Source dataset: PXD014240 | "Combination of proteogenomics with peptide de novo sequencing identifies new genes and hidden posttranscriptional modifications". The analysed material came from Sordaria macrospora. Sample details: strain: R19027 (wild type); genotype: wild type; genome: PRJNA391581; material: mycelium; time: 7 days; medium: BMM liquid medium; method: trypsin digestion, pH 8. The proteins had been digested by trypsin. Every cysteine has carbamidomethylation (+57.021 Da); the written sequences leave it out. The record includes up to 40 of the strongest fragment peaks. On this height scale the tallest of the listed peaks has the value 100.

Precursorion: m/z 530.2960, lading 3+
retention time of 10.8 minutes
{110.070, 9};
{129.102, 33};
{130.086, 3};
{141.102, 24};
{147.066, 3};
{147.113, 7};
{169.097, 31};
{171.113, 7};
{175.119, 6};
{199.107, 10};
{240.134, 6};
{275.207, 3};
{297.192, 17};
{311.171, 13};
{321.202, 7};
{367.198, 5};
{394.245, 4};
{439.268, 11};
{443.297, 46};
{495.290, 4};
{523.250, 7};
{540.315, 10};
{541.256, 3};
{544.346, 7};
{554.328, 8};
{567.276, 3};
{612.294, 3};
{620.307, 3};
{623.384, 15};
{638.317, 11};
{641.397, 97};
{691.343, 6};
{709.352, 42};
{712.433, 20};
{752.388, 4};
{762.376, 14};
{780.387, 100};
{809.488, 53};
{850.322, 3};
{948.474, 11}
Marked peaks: 147.11 (y1) | 275.21 (y2) | 443.30 (y4) | 544.35 (y5) | 641.40 (y6) | 321.20 (y6++) | 712.43 (y7) | 809.49 (y8) | 567.28 (b5) | 638.32 (b6) | 709.35 (b7) | 780.39 (b8) | 948.47 (b10) | 129.10 (y1-H2O) | 130.09 (y1-NH3) | 623.38 (y6-H2O) | 620.31 (b6-H2O) | 691.34 (b7-H2O) | 762.38 (b8-H2O) | 752.39 (a8) | 141.10 (internal PA-CO) | 169.10 (internal PA) | 171.11 (internal PT-CO) | 199.11 (internal PT) | 240.13 (internal PAA) | 297.19 (internal KPA) | 311.17 (internal PAAA) | 367.20 (internal PAPT) | 495.29 (internal PTPAK)
ID: (-17.03)-QETKPAAAPAPTPAKK
Est. probability: 99%
Molecular formula: C71H117N19O22; Calculated monoisotopic mass: 1587.8621 Da; Precursor mass error: +2.6 ppm; Matched intensity: 90%; Bond coverage: 10 of 15; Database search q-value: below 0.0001; Protein: dihydrolipoyllysine-residue succinyltransferase (SMACR_08326, A0A8S8ZL88); Organism: Sordaria macrospora; Neutral mass: 1587.866 Da